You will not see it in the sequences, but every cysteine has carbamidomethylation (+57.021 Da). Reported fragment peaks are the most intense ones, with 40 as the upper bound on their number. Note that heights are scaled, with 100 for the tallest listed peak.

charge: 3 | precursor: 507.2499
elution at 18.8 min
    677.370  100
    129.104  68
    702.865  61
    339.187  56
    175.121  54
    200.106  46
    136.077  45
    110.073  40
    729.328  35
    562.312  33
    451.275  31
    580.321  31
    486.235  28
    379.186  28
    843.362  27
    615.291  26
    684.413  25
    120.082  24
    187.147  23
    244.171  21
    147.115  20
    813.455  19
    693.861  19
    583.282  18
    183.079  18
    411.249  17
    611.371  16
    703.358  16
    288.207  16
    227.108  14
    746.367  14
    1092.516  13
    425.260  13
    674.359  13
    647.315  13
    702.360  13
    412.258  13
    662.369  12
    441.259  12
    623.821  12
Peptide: DRVDENNPEYLR
Posterior probability: 99%
Formula: C63H98N20O24
Calculated monoisotopic mass: 1518.7063 Da
Precursor error: +14.2 ppm
Matched intensity: 51%
Bonds covered: 9 of 11
Observed mass: 1518.728 Da
Order not fixed by the main ion series: R2-D4
Annotation: 136.08 -> imm Y, 175.12 -> y1, 288.21 -> y2, 339.19 -> y5 2+, 451.28 -> y3, 486.24 -> b4, 562.31 -> y4-H2O, 580.32 -> y4, 615.29 -> b5, 677.37 -> y5, 693.86 -> y11-H2O 2+, 702.87 -> y11 2+, 729.33 -> b6, 843.36 -> b7

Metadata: Origin (species): Homo sapiens. The digestion used trypsin. MS/MS on Q Exactive, fragmentation by HCD.